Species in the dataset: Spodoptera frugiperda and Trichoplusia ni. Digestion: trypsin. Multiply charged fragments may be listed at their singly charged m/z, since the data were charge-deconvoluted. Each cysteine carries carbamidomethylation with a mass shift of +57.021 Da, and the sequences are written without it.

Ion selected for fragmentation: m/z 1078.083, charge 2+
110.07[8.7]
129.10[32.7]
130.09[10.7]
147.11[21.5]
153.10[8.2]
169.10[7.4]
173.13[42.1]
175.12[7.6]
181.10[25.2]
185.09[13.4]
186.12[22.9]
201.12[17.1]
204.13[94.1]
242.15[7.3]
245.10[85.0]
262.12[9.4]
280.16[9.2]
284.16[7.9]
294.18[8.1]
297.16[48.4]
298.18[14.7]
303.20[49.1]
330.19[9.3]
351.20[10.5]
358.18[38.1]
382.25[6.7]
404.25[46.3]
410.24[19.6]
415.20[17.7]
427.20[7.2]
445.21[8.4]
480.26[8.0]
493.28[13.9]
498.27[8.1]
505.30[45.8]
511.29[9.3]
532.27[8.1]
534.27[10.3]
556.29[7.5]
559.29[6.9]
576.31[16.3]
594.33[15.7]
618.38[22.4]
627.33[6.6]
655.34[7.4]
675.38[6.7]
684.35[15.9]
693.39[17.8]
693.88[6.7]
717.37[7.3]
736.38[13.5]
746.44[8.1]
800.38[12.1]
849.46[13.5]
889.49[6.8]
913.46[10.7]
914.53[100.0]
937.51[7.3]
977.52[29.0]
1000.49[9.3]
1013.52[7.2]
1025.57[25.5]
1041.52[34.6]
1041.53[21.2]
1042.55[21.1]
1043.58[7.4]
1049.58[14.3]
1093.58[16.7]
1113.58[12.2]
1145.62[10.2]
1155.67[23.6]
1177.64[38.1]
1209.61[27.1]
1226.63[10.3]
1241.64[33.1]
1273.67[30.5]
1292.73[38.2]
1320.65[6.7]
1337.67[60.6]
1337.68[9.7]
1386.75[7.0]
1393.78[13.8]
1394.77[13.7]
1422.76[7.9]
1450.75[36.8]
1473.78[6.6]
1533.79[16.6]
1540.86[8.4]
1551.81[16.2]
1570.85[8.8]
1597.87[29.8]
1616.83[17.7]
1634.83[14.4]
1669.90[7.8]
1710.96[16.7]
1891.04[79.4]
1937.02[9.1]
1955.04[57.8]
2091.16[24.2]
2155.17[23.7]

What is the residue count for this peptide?
20 residues.

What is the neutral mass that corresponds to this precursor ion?
By the relation M = (m/z − 1.00728) × 2, M is 2154.151 Da.

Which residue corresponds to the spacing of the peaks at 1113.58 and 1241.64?
The step is 128.06; glutamine (Q) has residue mass 128.06 and matches it.

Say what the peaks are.
147.11 is y1 +K | 204.13 is y2 +G | 303.20 is y3 +V | 404.25 is y4 +T | 505.30 is y5 +T | 618.38 is y6 +L | 746.44 is y7 +Q | 914.53 is y9 +PA | 1155.67 is y11 +LQ | 1292.73 is y12 +H | 1393.78 is y13 +T | 1540.86 is y14 +F | 1597.87 is y15 +G | 1710.96 is y16 +L | 1955.04 is y18 +PM[+15.9949] | 201.12 is b2 +SL | 298.18 is b3 +P | 445.21 is b4 +M[+15.9949] | 1000.49 is b9 | 1113.58 is b10 +L | 1241.64 is b11 +Q | 129.10 is y1-H2O | 130.09 is y1-NH3 | 186.12 is y2-H2O | 1025.57 is y10-NH3 | 1891.04 is y18-CH4SO | 1937.02 is y18-H2O | 280.16 is b3-H2O | 427.20 is b4-H2O | 1049.58 is b10-CH4SO | 1177.64 is b11-CH4SO | 1473.78 is b14-CH4SO | 173.13 is a2 | 2155.17 is parent | 297.16 is internal QPA | 358.18 is internal LPM[+15.9949] | 410.24 is internal LQPA | 415.20 is internal PM[+15.9949]LG | 480.26 is internal THLQ | 511.29 is internal PAQLT | 110.07 is imm(H)

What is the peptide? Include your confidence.
* SLPM[+15.9949]LGFTHLQPAQLTTVGK (confidence 99%)